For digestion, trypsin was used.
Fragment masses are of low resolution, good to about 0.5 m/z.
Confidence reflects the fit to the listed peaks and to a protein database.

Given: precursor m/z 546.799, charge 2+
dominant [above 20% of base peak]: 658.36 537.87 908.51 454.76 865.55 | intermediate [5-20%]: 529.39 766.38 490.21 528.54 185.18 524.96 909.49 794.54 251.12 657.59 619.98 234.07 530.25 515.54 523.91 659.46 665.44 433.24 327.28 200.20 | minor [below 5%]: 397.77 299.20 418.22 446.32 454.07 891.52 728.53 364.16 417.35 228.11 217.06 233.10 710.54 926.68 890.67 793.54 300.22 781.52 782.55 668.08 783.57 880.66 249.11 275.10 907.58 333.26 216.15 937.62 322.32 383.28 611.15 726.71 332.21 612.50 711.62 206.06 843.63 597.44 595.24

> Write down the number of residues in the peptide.
Residues: 9.

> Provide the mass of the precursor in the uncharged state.
Applying (m/z − 1.00728) × 2 yields 1091.583 Da.

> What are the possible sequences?
LANK(+8.01)PNFDR(+10.01) [confident]

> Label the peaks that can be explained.
y1 or b2 = 185.18 | b3 = 299.20 | y2 = 300.22 | b4-H2O = 417.35 | b4-NH3 = 418.22 | y7^2+ or b8^2+ = 454.76 | y8^2+ = 490.21 | precursor-H2O^2+ = 537.87 | y5 = 658.36 | y5 iso1 = 659.46 | b7 = 793.54 | y6 = 794.54 | y7 = 908.51 | y7 iso1 = 909.49

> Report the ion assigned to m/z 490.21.
m/z 490.21, ion y8^2+, the last 8 residues (ANKPNFDR), charge 2+.